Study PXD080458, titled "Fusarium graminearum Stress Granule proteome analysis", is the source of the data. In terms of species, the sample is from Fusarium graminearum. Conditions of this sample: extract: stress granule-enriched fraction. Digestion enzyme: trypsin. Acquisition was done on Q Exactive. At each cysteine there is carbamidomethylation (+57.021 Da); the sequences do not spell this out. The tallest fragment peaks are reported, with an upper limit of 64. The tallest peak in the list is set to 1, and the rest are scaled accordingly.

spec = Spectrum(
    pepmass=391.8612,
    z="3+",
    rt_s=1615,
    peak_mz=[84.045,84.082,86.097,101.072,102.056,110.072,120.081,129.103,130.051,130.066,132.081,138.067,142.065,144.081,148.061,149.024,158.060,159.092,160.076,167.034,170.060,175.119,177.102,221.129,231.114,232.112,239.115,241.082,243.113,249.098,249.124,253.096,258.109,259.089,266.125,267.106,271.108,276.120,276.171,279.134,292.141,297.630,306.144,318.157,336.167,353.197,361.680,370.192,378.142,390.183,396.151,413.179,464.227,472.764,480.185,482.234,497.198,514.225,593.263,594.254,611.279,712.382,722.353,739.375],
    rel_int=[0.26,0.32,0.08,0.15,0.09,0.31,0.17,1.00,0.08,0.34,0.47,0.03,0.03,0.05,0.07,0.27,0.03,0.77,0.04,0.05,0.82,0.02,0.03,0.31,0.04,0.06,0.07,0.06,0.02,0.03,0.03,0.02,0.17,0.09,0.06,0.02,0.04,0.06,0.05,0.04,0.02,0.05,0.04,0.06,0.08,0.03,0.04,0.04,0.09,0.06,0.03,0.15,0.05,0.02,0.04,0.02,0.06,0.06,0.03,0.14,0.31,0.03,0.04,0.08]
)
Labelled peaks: y1 = 148.061 | y2 = 276.120 | y3 = 413.179 | y4 = 514.225 | y5 = 611.279 | y5^2+ = 306.144 | y6 = 739.375 | y6^2+ = 370.192 | y1-H2O = 130.051 | y2-H2O = 258.109 | y3-NH3 = 396.151 | y4-NH3 = 497.198 | y5-NH3 = 594.254 | y5-NH3^2+ = 297.630 | y6-NH3 = 722.353 | y6-NH3^2+ = 361.680 | PTH-H2O internal = 318.157 | PTH internal = 336.167 | PTHQ internal = 464.227 | Imm-E-H2O = 84.045 | Imm-K-NH3 = 84.082 | Imm-Q = 101.072 | Imm-E = 102.056 | Imm-H = 110.072 | Imm-F = 120.081 | Imm-W = 159.092
Peptide matches:
1. WTFKPTHQE: 99%
Modified residues: none
Chemical formula: C55H76N14O15
Precursor mass error: +0.3 ppm
Matched intensity: 45%
Bonds covered: 6 of 8
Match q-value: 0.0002
Protein's organism: Gibberella zeae
Measured neutral mass: 1172.562 Da
Order not shown by the fragments: W1-F3